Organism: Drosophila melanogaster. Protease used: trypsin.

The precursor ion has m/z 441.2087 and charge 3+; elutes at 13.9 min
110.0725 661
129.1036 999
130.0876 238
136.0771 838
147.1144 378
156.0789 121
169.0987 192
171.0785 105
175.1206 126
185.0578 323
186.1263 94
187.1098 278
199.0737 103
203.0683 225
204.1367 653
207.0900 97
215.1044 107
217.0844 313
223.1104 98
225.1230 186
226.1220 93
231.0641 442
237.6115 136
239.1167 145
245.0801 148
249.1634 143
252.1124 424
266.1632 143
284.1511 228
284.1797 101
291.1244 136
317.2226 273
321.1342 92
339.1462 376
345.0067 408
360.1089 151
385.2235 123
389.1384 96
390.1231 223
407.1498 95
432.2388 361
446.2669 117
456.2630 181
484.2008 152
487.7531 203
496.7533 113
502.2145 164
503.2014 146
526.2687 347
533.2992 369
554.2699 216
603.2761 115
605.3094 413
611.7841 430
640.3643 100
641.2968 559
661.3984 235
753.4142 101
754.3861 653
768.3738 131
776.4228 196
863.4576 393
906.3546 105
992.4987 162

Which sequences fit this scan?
{"VDDESDKSELGK": "99%"}

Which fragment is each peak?
129.1036 y1-H2O, 204.1367 y2, 611.7841 y11++, 863.4576 y8, 147.1144 y1, 533.2992 y5, 187.1098 a2, 317.2226 y3, 130.0876 y1-NH3, 661.3984 y6, 554.2699 y10++, 487.7531 y9-H2O++, 776.4228 y7, 992.4987 y9, 360.1089 DDE internal, 446.2669 y4, 603.2761 y11-NH3++, 496.7533 y9++, 215.1044 b2, 186.1263 y2-H2O

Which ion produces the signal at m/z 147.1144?
It is y1 at m/z 147.1144: the last residue (K), charge 1+.

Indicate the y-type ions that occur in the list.
y1, y2, y3, y4, y5, y6, y7, y8, y9, y10 and y11.